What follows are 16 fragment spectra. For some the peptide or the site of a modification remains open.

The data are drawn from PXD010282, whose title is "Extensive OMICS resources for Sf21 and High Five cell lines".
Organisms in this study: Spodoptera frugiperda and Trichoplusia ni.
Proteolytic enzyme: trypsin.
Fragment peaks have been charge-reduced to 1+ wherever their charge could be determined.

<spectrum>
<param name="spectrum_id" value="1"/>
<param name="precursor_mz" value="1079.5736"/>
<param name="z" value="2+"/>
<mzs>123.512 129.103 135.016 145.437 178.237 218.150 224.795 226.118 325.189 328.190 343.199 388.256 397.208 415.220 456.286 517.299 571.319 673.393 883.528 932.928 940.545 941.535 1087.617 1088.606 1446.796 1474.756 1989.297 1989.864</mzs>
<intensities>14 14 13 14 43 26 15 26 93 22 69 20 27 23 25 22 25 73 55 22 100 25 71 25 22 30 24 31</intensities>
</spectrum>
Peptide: (carb)-LSVLDLSDNAFGPIGVEGLAK
Reliability: good
Formula: C96H156N24O32 | Error: +0.4 ppm | Intensity explained: 69% | Observed mass: 2157.133 Da
Assignments:
| m/z | ion |
|---|---|
| 218.15 | y2 |
| 388.26 | y4 |
| 517.30 | y5 |
| 673.39 | y7 |
| 883.53 | y9 |
| 940.55 | y10 |
| 1087.62 | y11 |
| 1474.76 | y15 |
| 343.20 | b3 |
| 456.29 | b4 |
| 226.12 | b2-H2O |
| 325.19 | b3-H2O |
| 129.10 | a1 |
| 328.19 | int. VLD |
| 415.22 | int. SVLD |

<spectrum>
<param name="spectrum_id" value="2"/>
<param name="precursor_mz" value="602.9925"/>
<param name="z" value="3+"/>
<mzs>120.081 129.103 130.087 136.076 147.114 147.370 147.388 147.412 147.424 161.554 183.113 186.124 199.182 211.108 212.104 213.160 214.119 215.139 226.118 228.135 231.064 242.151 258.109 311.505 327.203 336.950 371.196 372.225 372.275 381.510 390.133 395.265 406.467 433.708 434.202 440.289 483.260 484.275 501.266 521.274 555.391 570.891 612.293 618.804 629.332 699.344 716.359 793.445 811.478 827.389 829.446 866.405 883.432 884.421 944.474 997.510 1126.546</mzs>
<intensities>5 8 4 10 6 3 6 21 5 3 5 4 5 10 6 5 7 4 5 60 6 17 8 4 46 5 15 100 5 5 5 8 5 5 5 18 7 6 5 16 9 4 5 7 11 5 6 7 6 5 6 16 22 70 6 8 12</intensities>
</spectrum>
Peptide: LNVLLQEIGQ(-nh3)SQEPGAK
Reliability: fair
Observed mass: 1805.956 Da
Assignments:
| m/z | ion |
|---|---|
| 147.11 | y1 |
| 372.23 | y4 |
| 501.27 | y5 |
| 629.33 | y6 |
| 716.36 | y7 |
| 827.39 | y8 |
| 884.42 | y9 |
| 997.51 | y10 |
| 1126.55 | y11 |
| 228.14 | b2 |
| 327.20 | b3 |
| 440.29 | b4 |
| 129.10 | y1-H2O |
| 130.09 | y1-NH3 |
| 483.26 | y5-H2O |
| 612.29 | y6-NH3 |
| 699.34 | y7-NH3 |
| 866.41 | y9-H2O |
| 433.71 | y9-H2O++ |
| 434.20 | y9-NH3++ |
| 618.80 | y12-H2O++ |
| 211.11 | b2-NH3 |
| 793.45 | b7-NH3 |
| 186.12 | int. NV-CO |
| 213.16 | int. VL |
| 214.12 | int. NV |
| 226.12 | int. PGA |
| 242.15 | int. LQ |
| 258.11 | int. QE |
| 371.20 | int. LQE |
| 484.28 | int. LLQE |

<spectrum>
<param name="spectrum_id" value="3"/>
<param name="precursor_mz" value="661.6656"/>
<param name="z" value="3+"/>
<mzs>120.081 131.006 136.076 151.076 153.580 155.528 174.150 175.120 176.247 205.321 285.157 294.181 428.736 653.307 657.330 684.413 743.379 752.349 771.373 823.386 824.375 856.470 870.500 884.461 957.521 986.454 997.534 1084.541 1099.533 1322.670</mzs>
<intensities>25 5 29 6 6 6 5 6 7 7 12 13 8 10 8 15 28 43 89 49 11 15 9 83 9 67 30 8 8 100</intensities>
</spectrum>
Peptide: TSRPNTNILYAN(deam)DEVFK
Reliability: good
Formula: C87H135N23O30 | Error: +0.2 ppm | Intensity explained: 68% | Protein match: transketolase (LOC113499721, A0A7E5W6G7) | Observed mass: 1981.975 Da
Assignments:
| m/z | ion |
|---|---|
| 294.18 | y2 |
| 752.35 | y6 |
| 823.39 | y7 |
| 986.45 | y8 |
| 1099.53 | y9 |
| 657.33 | b6 |
| 771.37 | b7 |
| 884.46 | b8 |
| 997.53 | b9 |
| 743.38 | a7 |
| 856.47 | a8 |
| 120.08 | F immonium |
| 136.08 | Y immonium |

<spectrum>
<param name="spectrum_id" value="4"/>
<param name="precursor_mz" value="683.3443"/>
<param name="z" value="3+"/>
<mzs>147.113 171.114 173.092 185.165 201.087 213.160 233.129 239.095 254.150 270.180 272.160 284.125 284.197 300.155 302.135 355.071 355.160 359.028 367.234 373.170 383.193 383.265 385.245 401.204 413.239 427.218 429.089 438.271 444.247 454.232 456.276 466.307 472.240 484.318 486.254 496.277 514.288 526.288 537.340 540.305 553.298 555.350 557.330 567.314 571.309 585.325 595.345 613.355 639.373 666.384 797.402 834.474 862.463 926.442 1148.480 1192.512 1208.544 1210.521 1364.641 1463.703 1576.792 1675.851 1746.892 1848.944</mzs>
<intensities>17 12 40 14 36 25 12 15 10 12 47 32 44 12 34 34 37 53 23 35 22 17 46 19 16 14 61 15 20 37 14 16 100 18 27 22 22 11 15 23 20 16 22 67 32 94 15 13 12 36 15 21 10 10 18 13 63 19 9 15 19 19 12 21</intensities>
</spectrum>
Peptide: AETAVLVGVPYEASTEYVK with a sodium ion in place of a proton (+21.982 Da); the site is not settled
Reliability: good
Observed mass: 2047.011 Da
Assignments:
| m/z | ion |
|---|---|
| 147.11 | y1 |
| 797.40 | y7 |
| 1208.54 | y10 |
| 1364.64 | y12 |
| 1463.70 | y13 |
| 1576.79 | y14 |
| 1675.85 | y15 |
| 1746.89 | y16 |
| 201.09 | b2 |
| 302.14 | b3 |
| 373.17 | b4 |
| 472.24 | b5 |
| 585.33 | b6 |
| 284.13 | b3-H2O |
| 355.16 | b4-H2O |
| 454.23 | b5-H2O |
| 567.31 | b6-H2O |
| 666.38 | b7-H2O |
| 173.09 | a2 |
| 444.25 | a5 |
| 557.33 | a6 |
| 171.11 | int. AV |
| 185.17 | int. VL-CO |
| 213.16 | int. VL |
| 254.15 | int. GVP |
| 270.18 | int. LVG |
| 272.16 | int. TAV |
| 284.20 | int. AVL |
| 383.27 | int. AVLV |
| 385.25 | int. TAVL |
| 401.20 | int. ETAV |

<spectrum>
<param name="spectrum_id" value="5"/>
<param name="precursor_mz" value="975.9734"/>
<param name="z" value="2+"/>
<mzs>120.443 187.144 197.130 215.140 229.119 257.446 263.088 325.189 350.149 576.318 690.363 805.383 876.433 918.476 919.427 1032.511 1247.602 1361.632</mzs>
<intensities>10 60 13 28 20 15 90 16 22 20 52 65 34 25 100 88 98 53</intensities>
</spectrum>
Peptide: no peptide assigned
Observed mass: 1949.932 Da

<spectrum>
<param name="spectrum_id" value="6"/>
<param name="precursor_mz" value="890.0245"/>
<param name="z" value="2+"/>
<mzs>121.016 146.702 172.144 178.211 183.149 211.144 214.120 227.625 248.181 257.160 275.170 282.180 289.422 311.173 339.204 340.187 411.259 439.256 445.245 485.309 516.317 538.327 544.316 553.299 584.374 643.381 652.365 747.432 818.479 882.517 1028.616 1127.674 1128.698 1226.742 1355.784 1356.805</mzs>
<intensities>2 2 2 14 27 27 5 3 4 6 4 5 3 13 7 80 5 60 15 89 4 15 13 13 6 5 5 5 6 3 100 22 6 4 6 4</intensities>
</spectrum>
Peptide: (carb)-GIPIEVVPLAYVPIQK
Reliability: good
Formula: C85H139N19O22 | Error: +0.1 ppm | Intensity explained: 88% | Protein match: ribose-5-phosphate isomerase (LOC113508342, A0A7E5X385) | Observed mass: 1778.034 Da
Assignments:
| m/z | ion |
|---|---|
| 275.17 | y2 |
| 485.31 | y4 |
| 584.37 | y5 |
| 747.43 | y6 |
| 818.48 | y7 |
| 1028.62 | y9 |
| 1127.67 | y10 |
| 1226.74 | y11 |
| 1355.78 | y12 |
| 214.12 | b2 |
| 311.17 | b3 |
| 553.30 | b5 |
| 652.37 | b6 |
| 257.16 | y2-H2O |
| 183.15 | int. IP-CO |
| 211.14 | int. IP |
| 282.18 | int. PLA |
| 339.20 | int. PIQ |
| 340.19 | int. PIE |
| 439.26 | int. PIEV |
| 445.25 | int. PLAY |
| 544.32 | int. PLAYV |

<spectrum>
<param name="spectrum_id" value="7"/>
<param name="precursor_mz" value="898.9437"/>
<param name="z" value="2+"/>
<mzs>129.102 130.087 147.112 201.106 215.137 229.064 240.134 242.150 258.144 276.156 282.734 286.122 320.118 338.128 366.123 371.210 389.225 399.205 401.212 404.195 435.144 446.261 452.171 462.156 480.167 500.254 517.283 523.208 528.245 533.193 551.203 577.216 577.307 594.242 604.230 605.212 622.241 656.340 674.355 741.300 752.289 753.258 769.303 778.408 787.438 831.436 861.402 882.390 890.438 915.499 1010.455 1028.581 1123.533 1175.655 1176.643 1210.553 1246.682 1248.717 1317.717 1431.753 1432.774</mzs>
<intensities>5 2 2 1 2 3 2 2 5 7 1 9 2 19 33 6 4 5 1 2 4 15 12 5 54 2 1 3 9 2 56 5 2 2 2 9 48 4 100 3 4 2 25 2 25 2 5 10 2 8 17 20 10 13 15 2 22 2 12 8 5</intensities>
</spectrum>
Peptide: MN(-nh3)HNAAFLQLPMGLEK
Reliability: fair
Observed mass: 1795.873 Da
Assignments:
| m/z | ion |
|---|---|
| 147.11 | y1 |
| 276.16 | y2 |
| 446.26 | y4 |
| 577.31 | y5 |
| 674.36 | y6 |
| 787.44 | y7 |
| 915.50 | y8 |
| 1028.58 | y9 |
| 1175.66 | y10 |
| 1246.68 | y11 |
| 1317.72 | y12 |
| 1431.75 | y13 |
| 229.06 | b2 |
| 366.12 | b3 |
| 480.17 | b4 |
| 551.20 | b5 |
| 622.24 | b6 |
| 769.30 | b7 |
| 882.39 | b8 |
| 1010.46 | b9 |
| 1123.53 | b10 |
| 129.10 | y1-H2O |
| 130.09 | y1-NH3 |
| 258.14 | y2-H2O |
| 656.34 | y6-H2O |
| 462.16 | b4-H2O |
| 533.19 | b5-H2O |
| 604.23 | b6-H2O |
| 605.21 | b6-NH3 |
| 752.29 | b7-NH3 |
| 338.13 | a3 |
| 452.17 | a4 |
| 523.21 | a5 |
| 594.24 | a6 |
| 890.44 | precursor-NH3++ |
| 242.15 | int. LQ |
| 286.12 | int. PMG |
| 399.21 | int. LPMG |
| 404.20 | int. NAAF |
| 528.25 | int. PMGLE |

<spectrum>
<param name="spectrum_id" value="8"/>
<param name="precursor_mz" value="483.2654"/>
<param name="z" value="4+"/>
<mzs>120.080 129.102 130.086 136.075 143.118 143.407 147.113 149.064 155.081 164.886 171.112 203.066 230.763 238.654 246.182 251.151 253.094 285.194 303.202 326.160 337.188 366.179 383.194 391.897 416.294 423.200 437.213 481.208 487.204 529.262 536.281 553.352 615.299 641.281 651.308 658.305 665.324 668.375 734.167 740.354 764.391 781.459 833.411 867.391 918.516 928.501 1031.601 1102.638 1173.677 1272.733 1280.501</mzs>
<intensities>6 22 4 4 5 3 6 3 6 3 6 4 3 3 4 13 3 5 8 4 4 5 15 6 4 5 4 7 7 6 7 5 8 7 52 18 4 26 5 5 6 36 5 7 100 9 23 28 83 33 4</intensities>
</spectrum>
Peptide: (carb)-KLDEEVAALHLDHLGVK
Reliability: good
Formula: C85H140N24O27 | Error: +0.3 ppm | Intensity explained: 74% | Observed mass: 1929.032 Da
Assignments:
| m/z | ion |
|---|---|
| 147.11 | y1 |
| 246.18 | y2 |
| 303.20 | y3 |
| 553.35 | y5 |
| 668.38 | y6 |
| 781.46 | y7 |
| 918.52 | y8 |
| 1031.60 | y9 |
| 1102.64 | y10 |
| 1173.68 | y11 |
| 391.90 | y11+++ |
| 1272.73 | y12 |
| 285.19 | b2 |
| 529.26 | b4 |
| 658.31 | b5 |
| 129.10 | y1-H2O |
| 130.09 | y1-NH3 |
| 383.19 | b3-NH3 |
| 641.28 | b5-NH3 |
| 740.35 | b6-NH3 |
| 143.12 | int. VA-CO |
| 171.11 | int. VA |
| 251.15 | int. LH |
| 253.09 | int. DH |
| 366.18 | int. HLD |
| 423.20 | int. DHLG |
| 487.20 | int. LDEE |

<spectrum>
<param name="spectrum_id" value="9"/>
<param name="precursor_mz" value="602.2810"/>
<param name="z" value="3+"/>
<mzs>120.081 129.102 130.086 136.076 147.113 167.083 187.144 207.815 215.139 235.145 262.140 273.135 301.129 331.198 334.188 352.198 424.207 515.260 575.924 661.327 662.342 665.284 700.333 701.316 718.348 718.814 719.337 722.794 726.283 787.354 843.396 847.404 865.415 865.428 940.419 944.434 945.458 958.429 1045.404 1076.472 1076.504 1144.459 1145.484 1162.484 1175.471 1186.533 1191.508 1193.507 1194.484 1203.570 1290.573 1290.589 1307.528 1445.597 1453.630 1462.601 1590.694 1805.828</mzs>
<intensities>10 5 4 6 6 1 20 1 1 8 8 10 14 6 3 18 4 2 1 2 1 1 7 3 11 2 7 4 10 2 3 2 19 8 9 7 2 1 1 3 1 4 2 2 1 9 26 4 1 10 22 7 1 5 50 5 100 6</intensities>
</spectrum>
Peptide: TIHYVDGGD(-h2o)FGNREDK
Reliability: good
Formula: C78H113N23O27 | Error: +2.0 ppm | Intensity explained: 76% | Observed mass: 1803.821 Da
Assignments:
| m/z | ion |
|---|---|
| 147.11 | y1 |
| 262.14 | y2 |
| 661.33 | y5 |
| 718.35 | y6 |
| 865.42 | y7 |
| 1076.47 | y10 |
| 1191.51 | y11 |
| 1290.57 | y12 |
| 1453.63 | y13 |
| 1590.69 | y14 |
| 215.14 | b2 |
| 352.20 | b3 |
| 515.26 | b4 |
| 843.40 | b8 |
| 940.42 | b9 |
| 129.10 | y1-H2O |
| 130.09 | y1-NH3 |
| 700.33 | y6-H2O |
| 701.32 | y6-NH3 |
| 847.40 | y7-H2O |
| 424.21 | y7-H2O++ |
| 718.81 | y13-NH3++ |
| 334.19 | b3-H2O |
| 187.14 | a2 |
| 273.14 | int. HY-CO |
| 301.13 | int. HY |
| 120.08 | F immonium |
| 136.08 | Y immonium |

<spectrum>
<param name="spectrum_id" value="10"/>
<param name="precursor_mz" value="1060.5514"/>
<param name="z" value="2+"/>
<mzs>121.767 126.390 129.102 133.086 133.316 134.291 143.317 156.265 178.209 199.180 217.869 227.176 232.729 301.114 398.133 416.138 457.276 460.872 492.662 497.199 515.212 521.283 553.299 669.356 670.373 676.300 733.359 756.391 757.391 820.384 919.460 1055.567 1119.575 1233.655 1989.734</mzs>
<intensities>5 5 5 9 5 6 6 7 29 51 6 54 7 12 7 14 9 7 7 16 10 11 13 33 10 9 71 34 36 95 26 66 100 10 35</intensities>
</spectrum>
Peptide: LLVN(deam)GQDFISLVSPDNM(ox)LK
Reliability: good
Formula: C94H154N22O31S | Error: +0.5 ppm | Intensity explained: 61% | Protein match: Maternal protein tudor-like isoform X1 (LOC113498000, A0A7E5VZE7) | Observed mass: 2119.088 Da
Assignments:
| m/z | ion |
|---|---|
| 521.28 | y4 |
| 733.36 | y6 |
| 820.38 | y7 |
| 919.46 | y8 |
| 1119.58 | y10 |
| 227.18 | b2 |
| 129.10 | y1-H2O |
| 457.28 | y4-CH4SO |
| 669.36 | y6-CH4SO |
| 756.39 | y7-CH4SO |
| 199.18 | a2 |
| 301.11 | int. N(deam)GQ |

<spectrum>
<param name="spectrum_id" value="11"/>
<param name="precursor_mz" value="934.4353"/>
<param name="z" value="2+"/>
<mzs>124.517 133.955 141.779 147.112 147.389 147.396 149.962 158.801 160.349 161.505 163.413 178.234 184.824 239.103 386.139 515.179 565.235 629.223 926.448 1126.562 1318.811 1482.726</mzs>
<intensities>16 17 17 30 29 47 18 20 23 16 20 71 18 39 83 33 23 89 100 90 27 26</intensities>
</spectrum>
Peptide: (fo)-PEMENLSIGEIYTSEK
Reliability: tentative
Observed mass: 1866.856 Da
Assignments:
| m/z | ion |
|---|---|
| 147.11 | y1 |
| 926.45 | y8 |
| 1126.56 | y10 |
| 1482.73 | y13 |
| 386.14 | b3 |
| 515.18 | b4 |
| 629.22 | b5 |

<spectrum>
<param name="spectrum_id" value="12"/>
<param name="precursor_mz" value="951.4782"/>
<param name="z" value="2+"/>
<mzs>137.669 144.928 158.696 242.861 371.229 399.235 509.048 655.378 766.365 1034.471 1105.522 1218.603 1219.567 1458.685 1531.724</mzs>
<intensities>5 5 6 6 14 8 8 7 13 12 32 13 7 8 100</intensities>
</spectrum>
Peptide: LGVTPSEIAD(-h2o)GYEQALEK
Reliability: speculative
Competing matches: LGVTPSEIADGYE(-h2o)QALEK [speculative]; LGVTPSEIADGYEQALE(-h2o)K [speculative]
Observed mass: 1900.942 Da
Assignments for the first candidate:
| m/z | ion |
|---|---|
| 1034.47 | y9 |
| 1105.52 | y10 |
| 1218.60 | y11 |
| 1531.72 | y14 |
| 766.37 | y14++ |
| 371.23 | b4 |

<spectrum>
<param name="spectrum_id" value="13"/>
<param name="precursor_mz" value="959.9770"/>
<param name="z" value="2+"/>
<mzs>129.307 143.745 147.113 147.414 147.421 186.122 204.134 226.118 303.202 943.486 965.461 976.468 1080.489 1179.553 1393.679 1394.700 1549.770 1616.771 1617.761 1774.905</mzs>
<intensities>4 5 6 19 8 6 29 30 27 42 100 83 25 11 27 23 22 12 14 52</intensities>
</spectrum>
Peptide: GSPQGVTLVDPNTNVDVGK with a sodium ion in place of a proton (+21.982 Da); the site is not settled
Reliability: good
Protein match: Staphylococcal nuclease domain-containing protein 1 (LOC113498757, A0A7E5W287) | Observed mass: 1917.939 Da
Assignments:
| m/z | ion |
|---|---|
| 147.11 | y1 |
| 204.13 | y2 |
| 303.20 | y3 |
| 943.49 | y9 |
| 1080.49 | y10 |
| 1179.55 | y11 |
| 1393.68 | y13 |
| 1549.77 | y15 |
| 1774.91 | y17 |
| 976.47 | b10 |
| 1616.77 | b16 |
| 186.12 | y2-H2O |
| 226.12 | int. PQ |
| 1617.76 | b16 13C |

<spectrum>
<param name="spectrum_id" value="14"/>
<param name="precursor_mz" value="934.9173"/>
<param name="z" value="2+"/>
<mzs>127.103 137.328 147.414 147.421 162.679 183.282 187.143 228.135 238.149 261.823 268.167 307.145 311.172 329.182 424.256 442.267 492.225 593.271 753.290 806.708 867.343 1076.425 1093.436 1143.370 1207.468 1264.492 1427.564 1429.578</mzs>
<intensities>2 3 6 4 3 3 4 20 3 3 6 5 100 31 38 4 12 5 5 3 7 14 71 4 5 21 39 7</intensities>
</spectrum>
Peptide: (carb)-AITIYGNPENC(cam)TNAC(cam)K
Reliability: good
Formula: C76H121N23O28S2 | Error: +0.4 ppm | Intensity explained: 88% | Observed mass: 1867.820 Da
Assignments:
| m/z | ion |
|---|---|
| 307.15 | y2 |
| 492.23 | y4 |
| 593.27 | y5 |
| 753.29 | y6 |
| 867.34 | y7 |
| 1093.44 | y9 |
| 1207.47 | y10 |
| 1264.49 | y11 |
| 1427.56 | y12 |
| 228.14 | b2 |
| 329.18 | b3 |
| 442.27 | b4 |
| 1076.43 | y9-NH3 |
| 311.17 | b3-H2O |
| 424.26 | b4-H2O |

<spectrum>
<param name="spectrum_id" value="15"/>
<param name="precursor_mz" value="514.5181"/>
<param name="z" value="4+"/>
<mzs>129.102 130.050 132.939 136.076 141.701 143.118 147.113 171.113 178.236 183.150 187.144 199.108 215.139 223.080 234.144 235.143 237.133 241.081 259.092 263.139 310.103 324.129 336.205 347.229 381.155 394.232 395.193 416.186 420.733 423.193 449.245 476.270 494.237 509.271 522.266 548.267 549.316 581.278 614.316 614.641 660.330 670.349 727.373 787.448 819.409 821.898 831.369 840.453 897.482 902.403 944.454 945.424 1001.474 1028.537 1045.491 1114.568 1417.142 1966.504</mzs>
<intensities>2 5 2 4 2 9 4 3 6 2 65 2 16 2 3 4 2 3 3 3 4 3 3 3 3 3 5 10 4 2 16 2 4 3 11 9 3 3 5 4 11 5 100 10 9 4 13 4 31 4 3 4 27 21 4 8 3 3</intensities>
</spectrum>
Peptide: TLVVHADPD(-h2o)DLGIGGHELSK
Reliability: tentative
Competing matches: TLVVHADPDD(-h2o)LGIGGHELSK [tentative]
Protein match: Superoxide dismutase [Cu-Zn] (LOC113505811, A0A7E5WV88) | Observed mass: 2054.043 Da
Assignments for the first candidate:
| m/z | ion |
|---|---|
| 147.11 | y1 |
| 234.14 | y2 |
| 347.23 | y3 |
| 476.27 | y4 |
| 670.35 | y6 |
| 727.37 | y7 |
| 840.45 | y8 |
| 420.73 | y8++ |
| 897.48 | y9 |
| 449.25 | y9++ |
| 660.33 | y13++ |
| 821.90 | y16++ |
| 548.27 | y16+++ |
| 581.28 | y17+++ |
| 614.32 | y18+++ |
| 215.14 | b2 |
| 1045.49 | b10 |
| 129.10 | y1-H2O |
| 187.14 | a2 |
| 143.12 | int. LG-CO |
| 171.11 | int. LG |
| 237.13 | int. VH |
| 310.10 | int. DPD(-h2o) |
| 324.13 | int. HAD |
| 336.21 | int. VVH |

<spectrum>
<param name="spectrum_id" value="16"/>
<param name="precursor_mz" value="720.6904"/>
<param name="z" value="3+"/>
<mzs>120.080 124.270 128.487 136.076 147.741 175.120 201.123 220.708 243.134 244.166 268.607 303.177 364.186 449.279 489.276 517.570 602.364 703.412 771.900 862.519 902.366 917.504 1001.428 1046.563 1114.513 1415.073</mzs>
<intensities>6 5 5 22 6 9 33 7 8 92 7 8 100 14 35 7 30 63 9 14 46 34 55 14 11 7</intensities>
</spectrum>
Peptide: YNHVN(deam)SGEVLEDVTLSVAGR
Reliability: tentative
Competing matches: YN(deam)HVNSGEVLEDVTLSVAGR [tentative]
Protein match: Lysine--tRNA ligase (LOC113493447, A0A7E5VG71) | Observed mass: 2159.049 Da
Assignments for the first candidate:
| m/z | ion |
|---|---|
| 175.12 | y1 |
| 303.18 | y3 |
| 489.28 | y5 |
| 602.36 | y6 |
| 703.41 | y7 |
| 917.50 | y9 |
| 1046.56 | y10 |
| 902.37 | b8 |
| 1001.43 | b9 |
| 1114.51 | b10 |
| 201.12 | int. VT |
| 243.13 | int. LE |
| 136.08 | Y immonium |